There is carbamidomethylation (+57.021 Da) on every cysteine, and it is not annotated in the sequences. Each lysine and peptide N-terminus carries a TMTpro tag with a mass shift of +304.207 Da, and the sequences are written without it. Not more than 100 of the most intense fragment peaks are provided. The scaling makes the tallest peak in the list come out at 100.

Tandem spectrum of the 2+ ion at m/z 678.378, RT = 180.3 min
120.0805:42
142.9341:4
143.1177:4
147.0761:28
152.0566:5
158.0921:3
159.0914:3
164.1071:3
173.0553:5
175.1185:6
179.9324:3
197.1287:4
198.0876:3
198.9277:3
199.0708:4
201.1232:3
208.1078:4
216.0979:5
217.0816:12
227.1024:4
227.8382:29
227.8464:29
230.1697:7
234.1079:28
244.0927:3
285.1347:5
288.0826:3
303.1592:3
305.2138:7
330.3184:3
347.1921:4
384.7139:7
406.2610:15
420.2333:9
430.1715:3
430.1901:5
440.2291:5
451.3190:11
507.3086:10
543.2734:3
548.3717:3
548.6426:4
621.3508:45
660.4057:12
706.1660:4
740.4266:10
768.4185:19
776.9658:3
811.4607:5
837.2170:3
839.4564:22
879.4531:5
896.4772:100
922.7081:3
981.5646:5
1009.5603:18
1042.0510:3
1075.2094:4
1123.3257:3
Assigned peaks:
mz,ion
147.0761,y1
234.1079,y2
347.1921,y3
406.2610,b1
507.3086,b2
621.3508,b3
768.4185,b4
839.4564,b5
896.4772,b6
1009.5603,b7
216.0979,y2-H2O
217.0816,y2-NH3
879.4531,b6-NH3
740.4266,a4
811.4607,a5
981.5646,a7
201.1232,internal-LS
120.0805,immonium F
305.2138,cleaved tag
Likeliest peptide: TTNFAGILSQ
Assignment confidence: 0.99
Formula: C54[13C]7H99N13[15N]2O19 | Calculated monoisotopic mass: 1354.7417 Da | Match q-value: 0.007 | Protein: Poly [ADP-ribose] polymerase 1 (PARP1, P09874) | Residues: 866-875 | Species: Homo sapiens | Neutral mass: 1354.741 Da | Peptide ends: one end was not made by the enzyme | Residues the ladder does not order: none

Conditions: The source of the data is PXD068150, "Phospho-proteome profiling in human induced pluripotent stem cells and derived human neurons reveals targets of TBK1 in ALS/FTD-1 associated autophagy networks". Sample: Homo sapiens. Conditions of this sample: method: TMTpro 18-plex, Orbitrap HCD MS2. The protease here was trypsin. Fragmentation technique: HCD.